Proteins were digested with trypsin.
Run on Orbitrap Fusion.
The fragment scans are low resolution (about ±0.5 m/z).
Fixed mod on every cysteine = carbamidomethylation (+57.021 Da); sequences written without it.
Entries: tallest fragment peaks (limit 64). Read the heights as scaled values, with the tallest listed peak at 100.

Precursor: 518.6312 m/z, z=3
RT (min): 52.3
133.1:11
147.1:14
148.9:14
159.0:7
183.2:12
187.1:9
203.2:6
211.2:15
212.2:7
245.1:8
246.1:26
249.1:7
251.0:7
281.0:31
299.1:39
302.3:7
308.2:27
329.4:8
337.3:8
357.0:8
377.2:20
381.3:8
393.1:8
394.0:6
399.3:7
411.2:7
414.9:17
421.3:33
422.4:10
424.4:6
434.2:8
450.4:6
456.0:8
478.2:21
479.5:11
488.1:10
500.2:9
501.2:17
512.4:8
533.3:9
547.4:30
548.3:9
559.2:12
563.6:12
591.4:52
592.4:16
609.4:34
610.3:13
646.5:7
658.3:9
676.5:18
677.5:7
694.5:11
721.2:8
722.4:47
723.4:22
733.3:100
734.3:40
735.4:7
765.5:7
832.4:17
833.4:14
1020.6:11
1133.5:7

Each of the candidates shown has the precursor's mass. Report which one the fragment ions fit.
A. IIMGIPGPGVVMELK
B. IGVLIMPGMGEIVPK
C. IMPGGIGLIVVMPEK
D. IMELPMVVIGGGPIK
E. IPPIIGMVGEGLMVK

Choose E, IPPIIGMVGEGLMVK.

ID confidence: firm
Peaks accounted for: 147.1 (y(1)), 183.2 (a(2)), 211.2 (b(2)), 246.1 (y(2)), 308.2 (b(3)), 377.2 (y(3)), 411.2 (b(8)++), 421.3 (b(4)), 422.4 (b(4) iso1), 533.3 (b(11)++), 547.4 (y(5)), 548.3 (y(5) iso1), 591.4 (b(6)), 592.4 (b(6) iso1), 658.3 (y(6)-H2O), 676.5 (y(6)), 677.5 (y(6) iso1), 721.2 (y(14)++), 722.4 (b(7)), 723.4 (b(7) iso1), 733.3 (y(7)), 734.3 (y(7) iso1), 832.4 (y(8)), 1020.6 (y(10)), 1133.5 (y(11))